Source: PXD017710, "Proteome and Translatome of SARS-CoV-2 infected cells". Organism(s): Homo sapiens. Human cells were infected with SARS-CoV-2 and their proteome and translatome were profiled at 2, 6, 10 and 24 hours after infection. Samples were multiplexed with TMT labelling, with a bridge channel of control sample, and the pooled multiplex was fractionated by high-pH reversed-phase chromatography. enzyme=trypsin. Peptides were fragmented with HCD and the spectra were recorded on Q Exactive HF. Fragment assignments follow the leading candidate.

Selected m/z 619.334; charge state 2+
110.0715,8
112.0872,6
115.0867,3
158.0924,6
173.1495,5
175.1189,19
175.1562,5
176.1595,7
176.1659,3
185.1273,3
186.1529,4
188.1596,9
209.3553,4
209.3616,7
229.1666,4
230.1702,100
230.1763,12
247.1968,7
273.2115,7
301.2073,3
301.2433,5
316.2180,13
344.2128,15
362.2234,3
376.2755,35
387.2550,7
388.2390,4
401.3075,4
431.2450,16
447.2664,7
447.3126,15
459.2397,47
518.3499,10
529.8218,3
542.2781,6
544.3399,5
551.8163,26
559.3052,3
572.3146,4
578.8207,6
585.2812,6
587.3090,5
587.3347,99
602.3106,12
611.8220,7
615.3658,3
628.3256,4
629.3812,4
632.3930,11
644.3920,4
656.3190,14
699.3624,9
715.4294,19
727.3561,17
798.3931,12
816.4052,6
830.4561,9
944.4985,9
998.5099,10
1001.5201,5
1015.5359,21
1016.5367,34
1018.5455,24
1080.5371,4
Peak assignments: 230.1702 whole tag, 316.2180 a1, 344.2128 b1, 376.2755 y1, 431.2450 a2, 447.3126 y2, 459.2397 b2, 518.3499 y3, 542.2781 b3-CH4SO, 587.3347 p-CH4SO^2, 615.3658 y4-NH3, 632.3930 y4, 656.3190 b4-CH4SO, 715.4294 y5-CH4SO, 727.3561 b5-CH4SO, 798.3931 b6-CH4SO, 830.4561 y6-CH4SO
Hits: {"(+229.16)-NDM(+15.99)NAAK(+229.16)": "very high, 99%"}
Calculated monoisotopic mass: 1236.6538 Da; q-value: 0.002; Source protein: Leucine-rich repeat-containing protein 1 (LRRC1, Q9BTT6); Protein positions: 498-504; Organism: Homo sapiens